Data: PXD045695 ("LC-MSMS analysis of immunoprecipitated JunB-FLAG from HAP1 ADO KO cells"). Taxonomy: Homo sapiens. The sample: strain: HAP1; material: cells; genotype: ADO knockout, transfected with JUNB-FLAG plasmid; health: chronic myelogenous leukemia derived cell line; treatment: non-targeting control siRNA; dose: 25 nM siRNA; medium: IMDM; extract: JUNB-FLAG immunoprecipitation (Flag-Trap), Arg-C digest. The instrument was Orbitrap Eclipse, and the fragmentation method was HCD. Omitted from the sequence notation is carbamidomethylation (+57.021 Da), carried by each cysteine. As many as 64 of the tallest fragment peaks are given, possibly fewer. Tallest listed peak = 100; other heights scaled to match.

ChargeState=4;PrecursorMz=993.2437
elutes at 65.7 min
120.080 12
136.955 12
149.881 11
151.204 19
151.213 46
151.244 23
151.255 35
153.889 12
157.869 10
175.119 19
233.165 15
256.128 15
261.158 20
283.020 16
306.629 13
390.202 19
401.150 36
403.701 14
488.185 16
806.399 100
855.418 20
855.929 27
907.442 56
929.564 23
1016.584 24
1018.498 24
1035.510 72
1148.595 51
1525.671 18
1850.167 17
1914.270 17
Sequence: FLELQKVASSSSGNNFLSGSPASPMGDILQTPQFQMR
Match confidence: 90%
Other candidates: nothing close
Mods: none
Molecular formula: C173H273N47O56S2
Matched intensity: 61%
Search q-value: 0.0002
From protein: Nuclear mitotic apparatus protein 1 (NUMA1, Q14980)
Protein's organism: Homo sapiens
Precursor neutral mass: 3968.946 Da
Labelled peaks:
120.080 12 "immonium F"
136.955 12 "none"
149.881 11 "none"
151.204 19 "none"
151.213 46 "none"
151.244 23 "none"
151.255 35 "none"
153.889 12 "none"
157.869 10 "none"
175.119 19 "y1"
233.165 15 "a2"
256.128 15 "internal SPA"
261.158 20 "b2"
283.020 16 "none"
306.629 13 "none"
390.202 19 "b3"
401.150 36 "internal PMGD"
403.701 14 "y6^2+"
488.185 16 "none"
806.399 100 "y6"
855.418 20 "b16^2+"
855.929 27 "none"
907.442 56 "y7"
929.564 23 "none"
1016.584 24 "b9"
1018.498 24 "b20-H2O^2+"
1035.510 72 "y8"
1148.595 51 "y9"
1525.671 18 "none"
1850.167 17 "none"
1914.270 17 "none"